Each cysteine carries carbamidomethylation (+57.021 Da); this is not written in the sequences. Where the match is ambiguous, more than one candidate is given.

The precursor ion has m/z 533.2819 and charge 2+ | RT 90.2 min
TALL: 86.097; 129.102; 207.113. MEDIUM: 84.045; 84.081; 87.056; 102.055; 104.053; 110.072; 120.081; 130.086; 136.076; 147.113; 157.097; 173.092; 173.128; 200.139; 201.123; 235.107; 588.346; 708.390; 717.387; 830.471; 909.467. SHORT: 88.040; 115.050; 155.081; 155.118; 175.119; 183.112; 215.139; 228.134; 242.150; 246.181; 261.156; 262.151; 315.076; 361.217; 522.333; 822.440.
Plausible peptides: {"[+43.0058]-LSNGEYLVK": 0.90}
Elemental formula: C47H76N12O16
Calculated mass: 1064.5502 Da
Precursor mass error: -0.9 ppm
Bonds covered: 6 of 8
Precursor neutral mass: 1064.549 Da
Stretches of unproven order: G4-E5, Y6-L7
Peaks accounted for: {"L/I immonium": 86.097, "a1": 129.102, "b1": 157.097, "Y immonium": 136.076, "y1": 147.113, "K-NH3 immonium": 84.081, "y8": 909.467, "N immonium": 87.056, "y1-NH3": 130.086, "E immonium": 102.055, "E-H2O immonium": 84.045, "y6": 708.390, "y2": 246.181, "y7": 822.440, "y4": 522.333}

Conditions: The sample under study is from Nematostella vectensis. Enzyme: trypsin. Instrument: Q Exactive; fragmentation: HCD.